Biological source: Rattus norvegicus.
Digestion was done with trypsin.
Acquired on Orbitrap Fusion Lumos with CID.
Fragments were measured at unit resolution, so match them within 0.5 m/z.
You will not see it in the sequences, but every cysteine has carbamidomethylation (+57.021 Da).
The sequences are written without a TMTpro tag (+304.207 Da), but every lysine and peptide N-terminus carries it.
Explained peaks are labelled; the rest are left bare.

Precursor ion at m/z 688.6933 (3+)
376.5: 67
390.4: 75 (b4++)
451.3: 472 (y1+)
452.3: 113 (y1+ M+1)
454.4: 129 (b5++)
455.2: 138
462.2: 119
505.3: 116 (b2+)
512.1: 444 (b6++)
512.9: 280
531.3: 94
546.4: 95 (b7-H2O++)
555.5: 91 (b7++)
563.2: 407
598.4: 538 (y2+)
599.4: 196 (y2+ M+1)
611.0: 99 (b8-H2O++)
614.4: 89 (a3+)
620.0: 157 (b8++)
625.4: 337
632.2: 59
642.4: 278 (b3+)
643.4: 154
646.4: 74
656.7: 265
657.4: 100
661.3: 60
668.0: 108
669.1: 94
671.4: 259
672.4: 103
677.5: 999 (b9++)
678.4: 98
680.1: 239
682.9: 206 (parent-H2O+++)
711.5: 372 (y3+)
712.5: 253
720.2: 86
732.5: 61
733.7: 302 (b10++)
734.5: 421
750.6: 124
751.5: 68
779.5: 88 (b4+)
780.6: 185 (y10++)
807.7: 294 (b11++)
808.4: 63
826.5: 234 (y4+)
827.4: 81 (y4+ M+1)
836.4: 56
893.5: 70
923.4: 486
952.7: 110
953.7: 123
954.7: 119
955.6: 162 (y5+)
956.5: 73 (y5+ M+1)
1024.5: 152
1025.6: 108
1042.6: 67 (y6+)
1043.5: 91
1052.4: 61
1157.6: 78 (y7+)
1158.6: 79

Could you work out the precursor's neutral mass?
2063.058 Da, which is the difference m/z − 1.00728 multiplied by 3.

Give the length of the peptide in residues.
Residue count: 12.

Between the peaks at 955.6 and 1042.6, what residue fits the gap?
The match is serine (S): gap 87.0, residue mass 87.0.

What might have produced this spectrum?
AEHHQDSEDLFK (confidence 0.99)

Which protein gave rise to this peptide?
Similar to SUN2 (Predicted), isoform CRA_a (Sun2, A6HST7), residues 377 to 388 (shared; other genes: 1).

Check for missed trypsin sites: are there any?
No missed cleavages.